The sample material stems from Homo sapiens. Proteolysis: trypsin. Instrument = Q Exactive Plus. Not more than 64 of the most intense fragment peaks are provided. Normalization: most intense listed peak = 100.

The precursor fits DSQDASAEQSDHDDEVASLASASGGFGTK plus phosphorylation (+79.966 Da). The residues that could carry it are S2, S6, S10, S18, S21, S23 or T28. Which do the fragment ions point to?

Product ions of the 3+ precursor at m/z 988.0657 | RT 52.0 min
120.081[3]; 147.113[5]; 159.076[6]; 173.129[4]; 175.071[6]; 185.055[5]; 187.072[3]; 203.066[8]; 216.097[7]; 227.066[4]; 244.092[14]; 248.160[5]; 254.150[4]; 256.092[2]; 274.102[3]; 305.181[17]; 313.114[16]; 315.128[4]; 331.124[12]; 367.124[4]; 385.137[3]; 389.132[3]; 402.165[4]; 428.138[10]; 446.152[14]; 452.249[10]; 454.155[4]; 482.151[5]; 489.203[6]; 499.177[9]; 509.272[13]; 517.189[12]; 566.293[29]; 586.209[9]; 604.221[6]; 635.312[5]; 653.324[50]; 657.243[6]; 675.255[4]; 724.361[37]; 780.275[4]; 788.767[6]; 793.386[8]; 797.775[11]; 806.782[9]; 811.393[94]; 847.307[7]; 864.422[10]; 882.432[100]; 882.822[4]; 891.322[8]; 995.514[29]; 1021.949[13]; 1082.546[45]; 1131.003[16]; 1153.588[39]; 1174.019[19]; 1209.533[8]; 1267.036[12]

Compatible with b6 at 604.221 and b7 at 675.255: S10. Not compatible: S6. It is S10, and not S2, that fits b3 at 331.124, b4 at 446.152 and b5 at 517.189. The modification must be on S10, not on S18, to fit y12 at 1082.546 and y13 at 1153.588. S10 is the modified position, so the peptide reads DSQDASAEQS(+79.97)DHDDEVASLASASGGFGTK.

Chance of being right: 0.99
Ion assignments: 147.113 y1, 248.160 y2, 305.181 y3, 452.249 y4, 509.272 y5, 566.293 y6, 653.324 y7, 724.361 y8, 811.393 y9, 882.432 y10, 995.514 y11, 1082.546 y12, 1153.588 y13, 203.066 b2, 331.124 b3, 446.152 b4, 517.189 b5, 604.221 b6, 675.255 b7, 635.312 y7-H2O, 793.386 y9-H2O, 864.422 y10-H2O, 1131.003 y23-H3PO4++, 185.055 b2-H2O, 313.114 b3-H2O, 428.138 b4-H2O, 499.177 b5-H2O, 586.209 b6-H2O, 657.243 b7-H2O, 806.782 b15-H3PO4++, 175.071 a2, 159.076 int AS, 187.072 int DA, 216.097 int SQ, 244.092 int QD, 256.092 int DAS-H2O, 274.102 int DAS, 315.128 int QDA, 402.165 int SQDA, 120.081 immonium F